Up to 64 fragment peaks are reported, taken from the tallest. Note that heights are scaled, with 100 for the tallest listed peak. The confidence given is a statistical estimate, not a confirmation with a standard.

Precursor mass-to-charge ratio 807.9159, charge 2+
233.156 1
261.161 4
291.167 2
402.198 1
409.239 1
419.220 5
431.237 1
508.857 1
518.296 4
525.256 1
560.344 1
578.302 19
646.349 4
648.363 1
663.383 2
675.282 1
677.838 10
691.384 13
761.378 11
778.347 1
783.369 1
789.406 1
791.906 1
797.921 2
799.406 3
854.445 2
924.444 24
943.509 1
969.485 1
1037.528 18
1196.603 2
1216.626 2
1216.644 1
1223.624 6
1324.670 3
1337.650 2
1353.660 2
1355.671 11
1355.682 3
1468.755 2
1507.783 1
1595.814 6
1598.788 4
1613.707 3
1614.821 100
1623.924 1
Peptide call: FLMK[+58.0055]IYDQVQSGK
Assignment confidence: 75%
Not ruled out: n/a
Neutral mass: 1613.817 Da
What each peak is: 261.161 b2, 291.167 y3, 402.198 y4-NH3, 419.220 y4, 518.296 y5, 578.302 b4, 646.349 y6, 677.838 y11(2+), 691.384 b5, 761.378 y7, 799.406 prec-NH3(2+), 854.445 b6, 924.444 y8, 969.485 b7, 1037.528 y9, 1196.603 b9, 1223.624 y10, 1324.670 b10, 1337.650 y11-NH3, 1614.821 prec

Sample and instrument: Material from Mus musculus was analysed. Proteins were proteolysed with trypsin. Analysis was carried out on timsTOF Pro. These are deconvoluted peaks, so an ion of higher charge, the precursor included, can appear at its 1+ m/z.